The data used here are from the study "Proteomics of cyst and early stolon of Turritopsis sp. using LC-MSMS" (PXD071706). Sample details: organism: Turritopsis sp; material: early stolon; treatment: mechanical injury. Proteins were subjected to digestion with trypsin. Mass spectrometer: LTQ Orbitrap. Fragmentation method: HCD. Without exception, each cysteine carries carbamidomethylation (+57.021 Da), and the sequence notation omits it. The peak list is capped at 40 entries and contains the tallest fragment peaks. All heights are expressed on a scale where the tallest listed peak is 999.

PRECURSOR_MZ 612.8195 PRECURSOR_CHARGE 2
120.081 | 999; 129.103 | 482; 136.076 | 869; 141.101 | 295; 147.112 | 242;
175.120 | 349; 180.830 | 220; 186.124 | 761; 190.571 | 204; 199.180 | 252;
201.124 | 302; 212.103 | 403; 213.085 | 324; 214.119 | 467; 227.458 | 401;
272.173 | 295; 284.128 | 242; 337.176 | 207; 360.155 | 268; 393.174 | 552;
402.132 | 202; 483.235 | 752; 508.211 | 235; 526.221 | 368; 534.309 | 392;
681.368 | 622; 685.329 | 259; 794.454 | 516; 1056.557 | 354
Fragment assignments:
* 120.081 = imm. F
* 136.076 = imm. Y
* 141.101 = a2
* 175.120 = y1
* 272.173 = y2
* 284.128 = b3
* 360.155 = internal PDF
* 534.309 = y4
* 681.368 = y5
* 794.454 = y6
* 1056.557 = y8
Peptide call: APDFLFYVPR
P(correct): 90%
Elemental formula: C61H85N13O14
Monoisotopic mass: 1223.6339 Da
Precursor mass error: -7.7 ppm
Cleavages seen: 7 of 9